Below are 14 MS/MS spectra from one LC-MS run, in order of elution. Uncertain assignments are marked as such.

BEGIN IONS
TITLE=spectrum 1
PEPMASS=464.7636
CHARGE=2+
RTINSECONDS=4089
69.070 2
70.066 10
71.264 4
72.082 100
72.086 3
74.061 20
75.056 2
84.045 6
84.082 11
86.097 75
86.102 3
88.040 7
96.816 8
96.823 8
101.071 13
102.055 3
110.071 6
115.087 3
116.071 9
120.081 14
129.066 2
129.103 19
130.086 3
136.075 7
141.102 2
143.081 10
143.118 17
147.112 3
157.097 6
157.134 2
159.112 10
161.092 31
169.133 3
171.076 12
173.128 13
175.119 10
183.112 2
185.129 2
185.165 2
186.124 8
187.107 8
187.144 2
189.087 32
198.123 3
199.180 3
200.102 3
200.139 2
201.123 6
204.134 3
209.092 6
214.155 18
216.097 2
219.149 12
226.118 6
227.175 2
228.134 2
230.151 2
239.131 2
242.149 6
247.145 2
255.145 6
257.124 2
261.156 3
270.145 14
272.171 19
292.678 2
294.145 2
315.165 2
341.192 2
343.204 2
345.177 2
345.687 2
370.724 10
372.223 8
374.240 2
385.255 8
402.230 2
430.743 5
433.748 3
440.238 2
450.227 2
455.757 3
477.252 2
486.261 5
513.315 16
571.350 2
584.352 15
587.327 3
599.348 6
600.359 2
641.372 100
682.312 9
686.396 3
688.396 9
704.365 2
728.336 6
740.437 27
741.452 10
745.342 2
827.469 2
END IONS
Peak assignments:
- y1, 175.119
- y2, 272.171
- y3, 385.255
- y4, 513.315
- y5, 584.352
- y5++, 292.678
- y6, 641.372
- y7, 740.437
- y7++, 370.724
- y8, 827.469
- b2, 189.087
- b4, 345.177
- y2-NH3, 255.145
- b2-H2O, 171.076
- b3-H2O, 270.145
- a1, 74.061
- a2, 161.092
- parent-H2O++, 455.757
- int. GA, 129.066
- int. VG-CO, 129.103
- int. VG, 157.097
- int. SV-CO, 159.112
- int. SV, 187.107
- int. AQ, 200.102
- int. QI-CO, 214.155
- int. VGA, 228.134
- int. QI, 242.149
- int. GAQ, 257.124
- int. SVGA, 315.165
- immonium P, 70.066
- immonium V, 72.082
- immonium Q-NH3, 84.045
- immonium L/I, 86.097
- immonium Q, 101.071
Candidates, best first:
1) TSVGAQIPR | 0.99
Mass error: -1.2 ppm | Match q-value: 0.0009 | Precursor neutral mass: 927.513 Da

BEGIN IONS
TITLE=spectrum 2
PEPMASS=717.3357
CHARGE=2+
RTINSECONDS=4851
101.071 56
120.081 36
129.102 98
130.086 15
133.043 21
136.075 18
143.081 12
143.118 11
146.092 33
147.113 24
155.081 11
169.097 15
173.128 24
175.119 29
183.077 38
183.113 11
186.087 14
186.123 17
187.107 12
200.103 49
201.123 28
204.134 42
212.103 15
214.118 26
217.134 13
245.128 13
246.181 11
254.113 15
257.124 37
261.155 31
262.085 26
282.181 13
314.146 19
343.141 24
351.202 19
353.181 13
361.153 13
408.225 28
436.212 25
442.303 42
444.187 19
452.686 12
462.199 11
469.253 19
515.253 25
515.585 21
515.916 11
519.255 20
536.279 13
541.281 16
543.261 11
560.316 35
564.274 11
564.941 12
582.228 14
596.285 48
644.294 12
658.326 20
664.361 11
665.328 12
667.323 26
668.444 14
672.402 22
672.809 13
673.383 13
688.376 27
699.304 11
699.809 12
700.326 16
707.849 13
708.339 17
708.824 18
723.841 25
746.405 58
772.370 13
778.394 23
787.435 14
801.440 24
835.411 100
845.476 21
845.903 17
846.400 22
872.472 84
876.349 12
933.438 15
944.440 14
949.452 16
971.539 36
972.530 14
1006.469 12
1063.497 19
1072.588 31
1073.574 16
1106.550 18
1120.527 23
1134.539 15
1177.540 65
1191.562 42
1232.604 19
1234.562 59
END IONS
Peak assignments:
- y1, 147.113
- y2, 204.134
- y3, 351.202
- y5, 667.323
- y7, 835.411
- y8, 949.452
- y9, 1006.469
- y10, 1063.497
- y11, 1120.527
- y12, 1177.540
- y13, 1234.562
- b2, 200.103
- b3, 257.124
- b4, 314.146
- y1-H2O, 129.102
- y1-NH3, 130.086
- y2-H2O, 186.123
- y2-NH3, 187.107
- b2-NH3, 183.077
- b8-NH3, 582.228
- parent-NH3++, 708.824
- immonium Q, 101.071
- immonium F, 120.081
Candidates, best first:
1) AQGGGGGNPAM(cam)QFGK | 0.15
2) AQGGGGGNPAMQFGK(cam) | 0.15
3) anything else | 0.70
Precursor neutral mass: 1432.657 Da

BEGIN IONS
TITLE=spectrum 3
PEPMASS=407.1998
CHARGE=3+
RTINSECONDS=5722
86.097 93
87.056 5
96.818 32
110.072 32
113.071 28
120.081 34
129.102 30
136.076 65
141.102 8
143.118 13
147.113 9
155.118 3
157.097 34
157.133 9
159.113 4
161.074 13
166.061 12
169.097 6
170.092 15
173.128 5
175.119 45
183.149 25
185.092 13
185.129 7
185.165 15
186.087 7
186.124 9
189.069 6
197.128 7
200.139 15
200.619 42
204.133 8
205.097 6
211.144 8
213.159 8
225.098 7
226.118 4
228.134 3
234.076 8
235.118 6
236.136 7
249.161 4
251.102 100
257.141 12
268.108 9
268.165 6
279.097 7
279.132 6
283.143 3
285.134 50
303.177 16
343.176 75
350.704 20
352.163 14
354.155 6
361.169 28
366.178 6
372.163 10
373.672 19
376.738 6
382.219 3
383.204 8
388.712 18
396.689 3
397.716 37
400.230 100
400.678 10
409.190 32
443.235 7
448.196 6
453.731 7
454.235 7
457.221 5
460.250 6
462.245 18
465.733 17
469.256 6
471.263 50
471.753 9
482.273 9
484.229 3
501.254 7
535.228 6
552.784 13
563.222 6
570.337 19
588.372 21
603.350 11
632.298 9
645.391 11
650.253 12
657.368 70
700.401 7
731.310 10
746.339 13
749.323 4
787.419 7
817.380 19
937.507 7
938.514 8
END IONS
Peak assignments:
- y1, 175.119
- y2, 303.177
- y3, 400.230
- y3++, 200.619
- y4, 471.263
- y4++, 236.136
- y5, 570.337
- y6, 657.368
- y7++, 397.716
- y9++, 552.784
- b2, 279.097
- b4, 563.222
- b5, 650.253
- b6, 749.323
- y3-H2O, 382.219
- y3-NH3, 383.204
- y4-NH3, 454.235
- y7-H2O++, 388.712
- y8-H2O++, 462.245
- b6-H2O, 731.310
- a2, 251.102
- a4, 535.228
- int. AP-CO, 141.102
- int. AP, 169.097
- int. HS, 225.098
- int. PQ, 226.118
- int. FH-CO, 257.141
- int. VAP, 268.165
- int. FH, 285.134
- int. FHS-H2O, 354.155
- int. FHS, 372.163
- int. YFH, 448.196
- immonium H, 110.072
- immonium F, 120.081
- immonium Y, 136.076
Candidates, best first:
1) N(deam)YFHSVAPQR | 0.99
Mass error: -0.5 ppm | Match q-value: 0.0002 | Precursor neutral mass: 1218.578 Da

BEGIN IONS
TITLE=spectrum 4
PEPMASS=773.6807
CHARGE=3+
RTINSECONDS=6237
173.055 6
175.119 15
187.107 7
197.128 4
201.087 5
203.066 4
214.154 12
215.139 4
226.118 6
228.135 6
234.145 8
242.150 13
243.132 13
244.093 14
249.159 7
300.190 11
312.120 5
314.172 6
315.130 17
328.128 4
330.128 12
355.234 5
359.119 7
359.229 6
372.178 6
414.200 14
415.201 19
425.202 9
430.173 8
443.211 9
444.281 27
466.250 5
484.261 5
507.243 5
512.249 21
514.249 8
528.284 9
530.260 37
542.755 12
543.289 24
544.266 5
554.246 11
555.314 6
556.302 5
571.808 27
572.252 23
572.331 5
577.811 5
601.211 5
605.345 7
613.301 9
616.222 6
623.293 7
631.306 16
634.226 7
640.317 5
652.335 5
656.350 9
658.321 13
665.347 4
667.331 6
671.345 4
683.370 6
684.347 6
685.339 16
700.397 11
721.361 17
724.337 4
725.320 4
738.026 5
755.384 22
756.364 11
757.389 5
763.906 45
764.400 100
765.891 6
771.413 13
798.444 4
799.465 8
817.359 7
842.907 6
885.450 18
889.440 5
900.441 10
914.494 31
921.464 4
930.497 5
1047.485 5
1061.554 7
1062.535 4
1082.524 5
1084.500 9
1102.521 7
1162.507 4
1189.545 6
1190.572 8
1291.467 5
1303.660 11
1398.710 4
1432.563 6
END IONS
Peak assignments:
- y2, 234.145
- y4, 444.281
- y5, 572.331
- y6, 700.397
- y7, 799.465
- y8, 914.494
- y16++, 842.907
- b2, 203.066
- b6, 634.226
- b13, 1291.467
- y5-NH3, 555.314
- y6-NH3, 683.370
- b6-H2O, 616.222
Candidates, best first:
1) SDTDTNPDTDGDGIDVQQPISK picked at isotope +1 | 0.90
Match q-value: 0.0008 | Precursor neutral mass: 2318.020 Da (M+1 peak)

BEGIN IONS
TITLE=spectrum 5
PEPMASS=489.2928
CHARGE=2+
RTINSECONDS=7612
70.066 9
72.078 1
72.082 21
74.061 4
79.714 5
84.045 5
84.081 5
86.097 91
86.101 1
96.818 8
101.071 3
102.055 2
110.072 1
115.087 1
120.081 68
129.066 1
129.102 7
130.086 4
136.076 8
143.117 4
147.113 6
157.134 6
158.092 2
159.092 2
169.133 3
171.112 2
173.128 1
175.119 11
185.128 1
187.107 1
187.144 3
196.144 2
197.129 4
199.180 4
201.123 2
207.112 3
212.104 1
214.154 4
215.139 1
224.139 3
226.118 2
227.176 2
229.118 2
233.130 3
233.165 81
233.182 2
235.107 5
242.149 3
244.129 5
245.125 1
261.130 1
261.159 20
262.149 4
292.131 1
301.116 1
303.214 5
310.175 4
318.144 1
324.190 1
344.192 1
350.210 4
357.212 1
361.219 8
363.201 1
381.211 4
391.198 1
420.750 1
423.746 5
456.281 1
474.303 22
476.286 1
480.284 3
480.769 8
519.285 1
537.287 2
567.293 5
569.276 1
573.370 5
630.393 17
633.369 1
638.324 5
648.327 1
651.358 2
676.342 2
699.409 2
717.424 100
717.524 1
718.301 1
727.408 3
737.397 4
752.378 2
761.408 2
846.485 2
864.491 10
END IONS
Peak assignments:
- y1, 175.119
- y2, 262.149
- y3, 361.219
- y4, 474.303
- y5, 573.370
- y6, 630.393
- y7, 717.424
- y8, 864.491
- b2, 261.159
- y1-NH3, 158.092
- y2-NH3, 245.125
- y3-NH3, 344.192
- y7-H2O, 699.409
- y7-H2O++, 350.210
- y8-H2O, 846.485
- y8-H2O++, 423.746
- a2, 233.165
- parent-H2O++, 480.284
- int. VS, 187.107
- int. FS-CO, 207.112
- int. SGV-H2O, 226.118
- int. FS, 235.107
- int. SGV, 244.129
- int. FSG, 292.131
- int. SGVL, 357.212
- int. FSGV, 391.198
- immonium V, 72.082
- immonium L/I, 86.097
- immonium F, 120.081
Candidates, best first:
1) LFSGVLVSR | 0.99
Mass error: +0.5 ppm | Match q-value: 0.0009 | Precursor neutral mass: 976.571 Da

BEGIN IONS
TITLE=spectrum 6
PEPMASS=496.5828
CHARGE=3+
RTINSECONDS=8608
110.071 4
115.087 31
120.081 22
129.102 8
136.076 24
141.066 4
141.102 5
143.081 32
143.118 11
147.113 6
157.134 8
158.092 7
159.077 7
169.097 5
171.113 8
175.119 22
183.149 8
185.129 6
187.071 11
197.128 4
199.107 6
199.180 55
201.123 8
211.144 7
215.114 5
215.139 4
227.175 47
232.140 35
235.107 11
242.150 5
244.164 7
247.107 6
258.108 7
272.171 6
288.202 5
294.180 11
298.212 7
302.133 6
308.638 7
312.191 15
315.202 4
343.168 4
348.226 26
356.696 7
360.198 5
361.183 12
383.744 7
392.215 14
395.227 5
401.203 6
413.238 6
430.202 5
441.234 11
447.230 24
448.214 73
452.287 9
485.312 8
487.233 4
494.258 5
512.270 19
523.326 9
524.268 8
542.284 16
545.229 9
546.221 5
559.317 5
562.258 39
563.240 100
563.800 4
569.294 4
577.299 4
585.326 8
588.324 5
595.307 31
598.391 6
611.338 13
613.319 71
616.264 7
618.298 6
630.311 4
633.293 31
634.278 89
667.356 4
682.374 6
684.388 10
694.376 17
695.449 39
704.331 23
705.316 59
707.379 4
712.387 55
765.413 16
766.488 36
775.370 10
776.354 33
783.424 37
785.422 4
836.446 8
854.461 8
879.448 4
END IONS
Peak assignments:
- y1, 175.119
- y2, 232.140
- y3, 361.183
- y4, 448.214
- y5, 563.240
- y6, 634.278
- y7, 705.316
- y8, 776.354
- b2, 199.107
- b3, 312.191
- b4, 413.238
- b5, 542.284
- b6, 613.319
- b7, 712.387
- b8, 783.424
- b9, 854.461
- y1-NH3, 158.092
- y2-NH3, 215.114
- y4-H2O, 430.202
- y5-H2O, 545.229
- y6-H2O, 616.264
- y6-H2O++, 308.638
- b3-H2O, 294.180
- b4-H2O, 395.227
- b5-H2O, 524.268
- b6-H2O, 595.307
- b7-H2O, 694.376
- b8-H2O, 765.413
- b9-H2O, 836.446
- a2, 171.113
- a6, 585.326
- a7, 684.388
- int. AA-CO, 115.087
- int. AA, 143.081
- int. AD-CO, 159.077
- int. PL-CO, 183.149
- int. AD, 187.071
- int. LT-H2O, 197.128
- int. PL, 211.144
- int. LT, 215.139
- int. AVA, 242.150
- int. AAD, 258.108
- int. TEA, 302.133
- int. TEAV, 401.203
- int. PLTE, 441.234
- int. PLTEA, 512.270
- int. PLTEAV, 611.338
Candidates, best first:
1) TPLTEAVAAADSQ(deam)GR | 0.95
Mass error: +0.1 ppm | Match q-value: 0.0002 | Precursor neutral mass: 1486.727 Da

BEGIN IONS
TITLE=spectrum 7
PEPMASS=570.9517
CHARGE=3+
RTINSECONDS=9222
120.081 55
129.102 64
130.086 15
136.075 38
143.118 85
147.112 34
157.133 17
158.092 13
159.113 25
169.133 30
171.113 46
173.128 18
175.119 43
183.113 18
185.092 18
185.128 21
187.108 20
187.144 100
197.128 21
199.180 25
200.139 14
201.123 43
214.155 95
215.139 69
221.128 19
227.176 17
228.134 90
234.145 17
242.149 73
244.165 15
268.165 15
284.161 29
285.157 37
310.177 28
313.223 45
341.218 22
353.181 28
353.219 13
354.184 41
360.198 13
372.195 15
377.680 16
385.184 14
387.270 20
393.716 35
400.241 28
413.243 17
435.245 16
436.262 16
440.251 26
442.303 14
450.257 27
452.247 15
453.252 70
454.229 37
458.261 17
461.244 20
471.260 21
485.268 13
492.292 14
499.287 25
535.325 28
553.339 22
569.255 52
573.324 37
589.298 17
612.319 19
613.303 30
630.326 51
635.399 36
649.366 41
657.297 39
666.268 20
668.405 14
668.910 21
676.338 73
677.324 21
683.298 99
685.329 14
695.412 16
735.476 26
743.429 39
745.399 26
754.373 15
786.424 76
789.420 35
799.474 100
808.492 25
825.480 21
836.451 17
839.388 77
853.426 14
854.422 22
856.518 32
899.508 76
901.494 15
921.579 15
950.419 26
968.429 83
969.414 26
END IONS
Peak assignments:
- y1, 147.112
- y2, 234.145
- y4, 454.229
- y5, 569.255
- y6, 683.298
- y8, 839.388
- y9, 968.429
- b2, 215.139
- b5, 499.287
- b6, 630.326
- y1-H2O, 129.102
- y1-NH3, 130.086
- y6-NH3, 666.268
- y9-H2O, 950.419
- b2-H2O, 197.128
- b6-H2O, 612.319
- b6-NH3, 613.303
- a2, 187.144
- int. VAN, 285.157
- immonium Y, 136.075
Candidates, best first:
1) TLVANMIEGVNN(deam)GYSK | 0.99
Mass error: +2.2 ppm | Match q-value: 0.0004 | Precursor neutral mass: 1709.833 Da

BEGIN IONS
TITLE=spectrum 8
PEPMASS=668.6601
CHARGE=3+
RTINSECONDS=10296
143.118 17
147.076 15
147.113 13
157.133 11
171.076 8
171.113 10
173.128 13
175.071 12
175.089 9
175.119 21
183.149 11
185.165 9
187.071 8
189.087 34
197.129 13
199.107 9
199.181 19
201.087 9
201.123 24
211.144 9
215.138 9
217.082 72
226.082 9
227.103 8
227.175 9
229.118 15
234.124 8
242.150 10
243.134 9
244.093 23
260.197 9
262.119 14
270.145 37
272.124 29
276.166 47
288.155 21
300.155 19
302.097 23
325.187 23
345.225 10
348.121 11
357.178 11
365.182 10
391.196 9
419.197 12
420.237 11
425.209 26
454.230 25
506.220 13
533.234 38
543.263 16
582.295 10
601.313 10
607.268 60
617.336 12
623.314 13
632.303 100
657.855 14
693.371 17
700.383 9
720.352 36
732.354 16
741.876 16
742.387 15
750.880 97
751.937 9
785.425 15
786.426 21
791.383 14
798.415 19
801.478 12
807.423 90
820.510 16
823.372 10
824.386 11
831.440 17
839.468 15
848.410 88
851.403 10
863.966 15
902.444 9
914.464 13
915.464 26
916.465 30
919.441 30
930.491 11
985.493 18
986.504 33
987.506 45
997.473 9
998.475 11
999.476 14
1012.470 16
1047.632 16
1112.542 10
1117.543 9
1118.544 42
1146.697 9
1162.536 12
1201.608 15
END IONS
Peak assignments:
- y1, 175.119
- y2, 276.166
- y3, 391.196
- y4, 506.220
- y5, 607.268
- y6, 720.352
- y7, 791.383
- y8, 848.410
- y9, 919.441
- y11, 1162.536
- b2, 272.124
- b4, 533.234
- b5, 632.303
- int. GAI, 242.150
- int. PLN, 325.187
- int. LNE, 357.178
- int. PLNE, 454.230
Candidates, best first:
1) (cam)-VDFNVPLNEAGAITDDTR | 0.70
2) anything else | 0.30
Precursor neutral mass: 2002.958 Da

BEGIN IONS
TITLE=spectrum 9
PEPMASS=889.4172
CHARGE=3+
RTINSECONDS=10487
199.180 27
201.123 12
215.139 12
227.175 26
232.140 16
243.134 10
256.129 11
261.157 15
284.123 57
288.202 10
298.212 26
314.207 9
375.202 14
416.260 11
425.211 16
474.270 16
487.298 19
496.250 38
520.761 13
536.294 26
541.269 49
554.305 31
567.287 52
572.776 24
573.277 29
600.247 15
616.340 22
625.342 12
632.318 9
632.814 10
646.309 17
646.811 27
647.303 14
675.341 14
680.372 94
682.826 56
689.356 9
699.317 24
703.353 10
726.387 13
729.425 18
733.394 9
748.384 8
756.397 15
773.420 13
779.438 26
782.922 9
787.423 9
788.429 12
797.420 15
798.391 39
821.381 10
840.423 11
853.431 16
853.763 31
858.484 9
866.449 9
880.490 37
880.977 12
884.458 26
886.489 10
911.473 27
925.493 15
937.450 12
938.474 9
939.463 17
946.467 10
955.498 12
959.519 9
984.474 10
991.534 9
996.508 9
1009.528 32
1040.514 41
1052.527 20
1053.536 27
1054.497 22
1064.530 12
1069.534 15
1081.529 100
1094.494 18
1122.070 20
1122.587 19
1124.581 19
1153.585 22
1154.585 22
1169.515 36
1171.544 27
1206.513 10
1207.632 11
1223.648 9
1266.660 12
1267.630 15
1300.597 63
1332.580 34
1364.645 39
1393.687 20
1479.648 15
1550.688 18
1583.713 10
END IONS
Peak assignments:
- y2, 288.202
- y3, 416.260
- y4, 487.298
- y5, 616.340
- y6, 729.425
- y8, 959.519
- b3, 375.202
- b8, 853.431
Candidates, best first:
1) QVFGNAHVM(ox)N(deam)FERC(cam)TELEAQLR | 0.40
2) QVFGN(deam)AHVM(ox)NFERC(cam)TELEAQLR | 0.20
3) QVFGNAHVM(ox)NFERC(cam)TELEAQLR picked at isotope +1 | 0.05
4) Q(deam)VFGNAHVM(ox)NFERC(cam)TELEAQLR | 0.05
5) anything else | 0.30
Precursor neutral mass: 2665.230 Da

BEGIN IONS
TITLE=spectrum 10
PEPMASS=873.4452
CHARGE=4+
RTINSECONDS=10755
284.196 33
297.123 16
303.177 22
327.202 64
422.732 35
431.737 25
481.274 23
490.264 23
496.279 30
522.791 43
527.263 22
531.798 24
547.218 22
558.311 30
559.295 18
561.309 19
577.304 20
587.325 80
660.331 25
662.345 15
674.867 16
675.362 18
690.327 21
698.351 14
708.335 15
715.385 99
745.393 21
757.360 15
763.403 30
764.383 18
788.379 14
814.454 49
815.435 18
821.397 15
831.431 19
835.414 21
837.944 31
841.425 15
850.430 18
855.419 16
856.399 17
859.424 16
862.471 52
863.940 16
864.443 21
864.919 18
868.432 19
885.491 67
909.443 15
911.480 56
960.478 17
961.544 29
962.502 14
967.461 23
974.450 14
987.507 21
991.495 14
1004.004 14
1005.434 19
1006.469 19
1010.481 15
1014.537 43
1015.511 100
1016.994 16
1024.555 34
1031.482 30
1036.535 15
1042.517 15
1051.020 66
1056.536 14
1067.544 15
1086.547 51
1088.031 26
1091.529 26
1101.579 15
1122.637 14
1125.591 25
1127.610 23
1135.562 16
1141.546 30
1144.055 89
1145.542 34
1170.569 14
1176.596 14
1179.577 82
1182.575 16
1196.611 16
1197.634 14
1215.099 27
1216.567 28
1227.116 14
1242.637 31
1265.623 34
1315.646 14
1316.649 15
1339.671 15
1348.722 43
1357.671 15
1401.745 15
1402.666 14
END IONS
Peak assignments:
- y2, 303.177
- y5, 587.325
- y6, 715.385
- y7, 814.454
- y8, 885.491
- y9, 1014.537
- y10, 1127.610
- y11, 1242.637
- y12, 1357.671
- y15++, 835.414
- y18++, 1015.511
- y19++, 1051.020
- y20++, 1086.547
- y21++, 1144.055
- y22++, 1179.577
- y23++, 1215.099
- y24++, 1265.623
- b5, 561.309
- b6, 662.345
- b7, 763.403
- b8, 862.471
- b8++, 431.737
- b9, 961.544
- b9++, 481.274
- b10++, 531.798
- b17++, 837.944
- b18++, 911.480
- b21++, 1067.544
- b23++, 1182.575
- y6-NH3, 698.351
- y12-H2O, 1339.671
- y19-NH3++, 1042.517
- y21-NH3++, 1135.562
- y22-H2O++, 1170.569
- b7-H2O, 745.393
- b8-H2O++, 422.732
- b10-H2O++, 522.791
- b11-H2O++, 558.311
Candidates, best first:
1) M(ox)KSVVTTVVTAADAAGRFPSQN(deam)DLEAVQGNIQR | 0.95
Mass error: -0.1 ppm | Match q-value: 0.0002 | Precursor neutral mass: 3489.752 Da

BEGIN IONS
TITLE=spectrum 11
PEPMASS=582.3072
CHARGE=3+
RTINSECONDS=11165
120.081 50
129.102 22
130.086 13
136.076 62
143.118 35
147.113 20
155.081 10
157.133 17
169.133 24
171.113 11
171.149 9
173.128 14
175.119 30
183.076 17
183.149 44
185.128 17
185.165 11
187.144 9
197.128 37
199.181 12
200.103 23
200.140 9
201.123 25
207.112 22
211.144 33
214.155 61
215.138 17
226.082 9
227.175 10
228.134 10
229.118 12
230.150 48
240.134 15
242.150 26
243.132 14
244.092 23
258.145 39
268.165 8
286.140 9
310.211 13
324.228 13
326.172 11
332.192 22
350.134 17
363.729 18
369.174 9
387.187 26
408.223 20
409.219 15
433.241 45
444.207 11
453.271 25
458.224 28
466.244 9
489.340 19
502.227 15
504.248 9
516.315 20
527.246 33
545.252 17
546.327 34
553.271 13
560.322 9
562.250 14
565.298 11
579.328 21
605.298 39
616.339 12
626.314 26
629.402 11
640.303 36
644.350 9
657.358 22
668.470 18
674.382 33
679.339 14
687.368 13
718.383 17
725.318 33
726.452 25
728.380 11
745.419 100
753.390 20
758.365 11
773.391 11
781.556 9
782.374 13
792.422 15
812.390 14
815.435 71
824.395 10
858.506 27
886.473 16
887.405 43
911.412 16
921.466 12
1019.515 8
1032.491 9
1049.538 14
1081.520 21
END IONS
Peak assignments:
- y1, 147.113
- y3, 332.192
- y4, 433.241
- y5, 546.327
- y6, 674.382
- y7, 745.419
- y8, 858.506
- y12++, 644.350
- b2, 258.145
- b3, 387.187
- b4, 458.224
- b5, 545.252
- b7, 758.365
- b8, 887.405
- y1-H2O, 129.102
- y1-NH3, 130.086
- y6-NH3, 657.358
- y15-NH3++, 792.422
- b2-H2O, 240.134
- b3-H2O, 369.174
- b5-H2O, 527.246
- b6-H2O, 626.314
- a2, 230.150
Candidates, best first:
1) (cam)-SLEASVNELAQITGQK | 0.55
2) SLE(cam)ASVNELAQITGQK | 0.10
3) anything else | 0.35
Precursor neutral mass: 1743.900 Da

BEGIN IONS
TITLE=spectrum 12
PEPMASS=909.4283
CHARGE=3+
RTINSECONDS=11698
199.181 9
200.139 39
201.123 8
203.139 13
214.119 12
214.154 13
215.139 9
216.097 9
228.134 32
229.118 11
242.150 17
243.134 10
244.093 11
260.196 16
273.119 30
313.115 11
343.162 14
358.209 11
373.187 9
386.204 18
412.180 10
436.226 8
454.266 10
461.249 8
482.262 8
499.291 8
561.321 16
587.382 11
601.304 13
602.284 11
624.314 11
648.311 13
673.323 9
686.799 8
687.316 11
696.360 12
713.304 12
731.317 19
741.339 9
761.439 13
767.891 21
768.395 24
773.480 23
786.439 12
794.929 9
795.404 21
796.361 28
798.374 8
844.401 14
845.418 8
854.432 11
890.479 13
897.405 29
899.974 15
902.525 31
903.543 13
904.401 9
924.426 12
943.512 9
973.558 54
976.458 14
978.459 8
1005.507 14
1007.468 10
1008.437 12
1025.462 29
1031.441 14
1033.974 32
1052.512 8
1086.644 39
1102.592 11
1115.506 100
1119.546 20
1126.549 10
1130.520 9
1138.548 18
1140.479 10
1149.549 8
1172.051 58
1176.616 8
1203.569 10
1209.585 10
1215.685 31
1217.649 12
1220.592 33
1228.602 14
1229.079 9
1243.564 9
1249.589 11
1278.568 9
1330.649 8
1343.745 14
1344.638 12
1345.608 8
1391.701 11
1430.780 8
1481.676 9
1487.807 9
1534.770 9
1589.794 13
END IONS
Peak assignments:
- y5, 561.321
- y7, 761.439
- y8, 890.479
- y9, 1005.507
- y10, 1119.546
- y11, 1220.592
- y20++, 1126.549
- y22++, 1249.589
- b2, 228.134
- b3, 343.162
- b10, 1149.549
- b11, 1278.568
- y11-NH3, 1203.569
- y11-NH3++, 602.284
- a2, 200.139
Candidates, best first:
1) NLDMSM(ox)VDKVEQVTNDESIAMALR picked at isotope +1 | 0.85
2) anything else | 0.15
Precursor neutral mass: 2725.263 Da (M+1 peak)

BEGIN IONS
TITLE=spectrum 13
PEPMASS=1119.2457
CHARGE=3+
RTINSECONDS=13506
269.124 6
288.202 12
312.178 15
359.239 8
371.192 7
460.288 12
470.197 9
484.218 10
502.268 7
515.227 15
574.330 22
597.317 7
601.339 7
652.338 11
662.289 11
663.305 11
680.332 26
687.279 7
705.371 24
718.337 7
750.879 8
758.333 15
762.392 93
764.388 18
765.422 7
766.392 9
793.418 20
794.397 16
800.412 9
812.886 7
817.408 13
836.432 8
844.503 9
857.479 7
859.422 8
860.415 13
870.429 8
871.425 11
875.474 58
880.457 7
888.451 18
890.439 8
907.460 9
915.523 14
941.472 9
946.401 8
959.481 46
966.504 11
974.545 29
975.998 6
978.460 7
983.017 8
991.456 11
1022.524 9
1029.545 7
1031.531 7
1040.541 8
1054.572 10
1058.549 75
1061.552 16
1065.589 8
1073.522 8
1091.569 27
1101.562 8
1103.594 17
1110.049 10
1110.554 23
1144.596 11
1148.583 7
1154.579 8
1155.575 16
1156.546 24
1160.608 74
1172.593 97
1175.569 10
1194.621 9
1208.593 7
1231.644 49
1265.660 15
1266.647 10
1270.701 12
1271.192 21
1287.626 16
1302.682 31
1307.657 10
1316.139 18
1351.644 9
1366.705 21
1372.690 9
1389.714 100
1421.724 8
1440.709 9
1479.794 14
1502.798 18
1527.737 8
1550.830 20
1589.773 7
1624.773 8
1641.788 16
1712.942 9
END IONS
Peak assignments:
- y2, 288.202
- y3, 359.239
- y4, 460.288
- y5, 574.330
- y6, 705.371
- y7, 762.392
- y8, 875.474
- y9, 974.545
- y10, 1103.594
- y11, 1160.608
- y12, 1231.644
- y13, 1302.682
- y14, 1389.714
- y15, 1502.798
- y17, 1712.942
- y23++, 1091.569
- y24++, 1148.583
- b5, 601.339
- b7, 817.408
- b8, 888.451
- b9, 959.481
- b10, 1058.549
- b11, 1172.593
- b14, 1440.709
- b15, 1527.737
- b17, 1641.788
- y14-NH3, 1372.690
- b8-H2O, 870.429
- b8-NH3, 871.425
- b9-H2O, 941.472
- b10-H2O, 1040.541
- b11-H2O, 1154.579
- b11-NH3, 1155.575
- b17-NH3, 1624.773
- a11, 1144.596
- int. NPG, 269.124
- int. PGNSGG, 470.197
- int. PYIQ, 502.268
- int. PYIQTD, 718.337
Candidates, best first:
1) VPYIQTDAAVNPGNSGGPLISAAGEVIGMNTAIR picked at isotope +2 | 0.99
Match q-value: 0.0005 | Precursor neutral mass: 3354.715 Da (M+2 peak)

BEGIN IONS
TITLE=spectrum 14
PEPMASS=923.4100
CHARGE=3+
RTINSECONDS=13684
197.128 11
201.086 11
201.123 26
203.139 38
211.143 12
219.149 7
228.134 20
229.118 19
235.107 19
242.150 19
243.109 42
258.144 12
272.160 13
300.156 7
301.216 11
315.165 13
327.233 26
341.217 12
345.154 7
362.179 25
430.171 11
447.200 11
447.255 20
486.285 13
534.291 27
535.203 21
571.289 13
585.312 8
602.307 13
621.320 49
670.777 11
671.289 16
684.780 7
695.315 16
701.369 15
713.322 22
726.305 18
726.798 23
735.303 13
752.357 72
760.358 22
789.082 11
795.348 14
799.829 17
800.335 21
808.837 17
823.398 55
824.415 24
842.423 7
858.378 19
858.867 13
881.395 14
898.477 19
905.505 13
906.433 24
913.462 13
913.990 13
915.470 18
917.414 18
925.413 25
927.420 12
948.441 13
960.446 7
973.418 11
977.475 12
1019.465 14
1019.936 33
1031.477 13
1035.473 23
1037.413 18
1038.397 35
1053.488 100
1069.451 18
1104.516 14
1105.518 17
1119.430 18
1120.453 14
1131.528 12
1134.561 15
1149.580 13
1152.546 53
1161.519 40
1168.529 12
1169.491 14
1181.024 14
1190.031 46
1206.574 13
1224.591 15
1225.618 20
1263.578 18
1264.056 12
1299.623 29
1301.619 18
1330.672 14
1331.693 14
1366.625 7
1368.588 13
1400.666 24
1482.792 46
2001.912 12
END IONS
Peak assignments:
- y5, 447.255
- y6, 534.291
- y7, 621.320
- y8, 752.357
- y9, 823.398
- y11, 1053.488
- y12, 1152.546
- y13, 1299.623
- y14, 1400.666
- y19++, 1019.936
- y22++, 1161.519
- y23++, 1190.031
- y24++, 1263.578
- b3, 243.109
- b5, 447.200
- y10-H2O, 906.433
- y11-H2O, 1035.473
- y12-H2O, 1134.561
- y23-H2O++, 1181.024
- b5-NH3, 430.171
- b8-NH3, 713.322
- parent-H2O+++, 917.414
- int. GLT, 272.160
- int. EGL, 300.156
Candidates, best first:
1) AGNFGPSVWDEGLTFVETAMSSGGSVK plus a calcium ion in place of two protons (+37.947 Da), site not determined | 0.90
Precursor neutral mass: 2767.208 Da

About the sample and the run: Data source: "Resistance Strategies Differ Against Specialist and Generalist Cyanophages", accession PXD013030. The sample: organism: Synechococcus; treatment: cyanophage infection. Digest: trypsin. Instrument = Q Exactive; fragmentation = HCD.